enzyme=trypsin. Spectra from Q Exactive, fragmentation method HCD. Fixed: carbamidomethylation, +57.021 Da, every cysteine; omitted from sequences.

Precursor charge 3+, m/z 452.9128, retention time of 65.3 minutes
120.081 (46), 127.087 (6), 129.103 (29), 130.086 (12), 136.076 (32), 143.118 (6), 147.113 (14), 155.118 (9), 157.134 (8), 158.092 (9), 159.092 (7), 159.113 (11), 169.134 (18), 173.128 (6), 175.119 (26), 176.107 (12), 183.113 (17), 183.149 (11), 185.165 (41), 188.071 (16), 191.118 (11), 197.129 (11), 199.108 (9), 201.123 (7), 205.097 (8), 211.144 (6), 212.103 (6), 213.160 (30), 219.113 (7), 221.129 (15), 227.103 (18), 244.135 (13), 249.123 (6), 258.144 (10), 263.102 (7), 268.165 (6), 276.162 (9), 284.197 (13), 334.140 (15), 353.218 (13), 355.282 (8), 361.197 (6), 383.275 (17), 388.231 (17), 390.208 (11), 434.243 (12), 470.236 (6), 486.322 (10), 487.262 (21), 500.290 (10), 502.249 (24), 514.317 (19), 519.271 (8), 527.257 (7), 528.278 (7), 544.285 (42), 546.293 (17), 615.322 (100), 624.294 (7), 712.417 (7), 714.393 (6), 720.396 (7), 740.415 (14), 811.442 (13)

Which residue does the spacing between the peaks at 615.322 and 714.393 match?
Gap of 99.071 observed, consistent with residue mass 99.068 for valine (V).

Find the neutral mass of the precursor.
Take the m/z, subtract 1.00728, multiply what remains by 3, and you get 1355.717 Da.

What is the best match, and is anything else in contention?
{"IVAFDPVAGPNTR": 0.99}

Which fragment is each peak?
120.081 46 imm(F)
127.087 6 n/a
129.103 29 n/a
130.086 12 n/a
136.076 32 n/a
143.118 6 n/a
147.113 14 n/a
155.118 9 n/a
157.134 8 n/a
158.092 9 y1-NH3
159.092 7 n/a
159.113 11 n/a
169.134 18 internal PV-CO
173.128 6 n/a
175.119 26 y1
176.107 12 n/a
183.113 17 n/a
183.149 11 n/a
185.165 41 a2
188.071 16 n/a
191.118 11 internal AF-CO
197.129 11 internal PV
199.108 9 n/a
201.123 7 n/a
205.097 8 n/a
211.144 6 n/a
212.103 6 internal PN
213.160 30 b2
219.113 7 internal AF
221.129 15 n/a
227.103 18 n/a
244.135 13 y4 2+
249.123 6 n/a
258.144 10 n/a
263.102 7 internal FD
268.165 6 internal PVA
276.162 9 n/a
284.197 13 b3
334.140 15 internal AFD
353.218 13 n/a
355.282 8 n/a
361.197 6 n/a
383.275 17 n/a
388.231 17 n/a
390.208 11 y3
434.243 12 n/a
470.236 6 y4-NH3
486.322 10 n/a
487.262 21 y4
500.290 10 n/a
502.249 24 n/a
514.317 19 n/a
519.271 8 n/a
527.257 7 y5-NH3
528.278 7 b5-H2O
544.285 42 y5
546.293 17 b5
615.322 100 y6
624.294 7 n/a
712.417 7 n/a
714.393 6 y7
720.396 7 n/a
740.415 14 n/a
811.442 13 y8

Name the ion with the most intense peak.
That peak, m/z 615.322, is y6: the last 6 residues (AGPNTR), charge 1+.

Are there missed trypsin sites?
None.

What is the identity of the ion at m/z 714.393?
The peak at m/z 714.393 belongs to y7, i.e. the last 7 residues (VAGPNTR), charge 1+.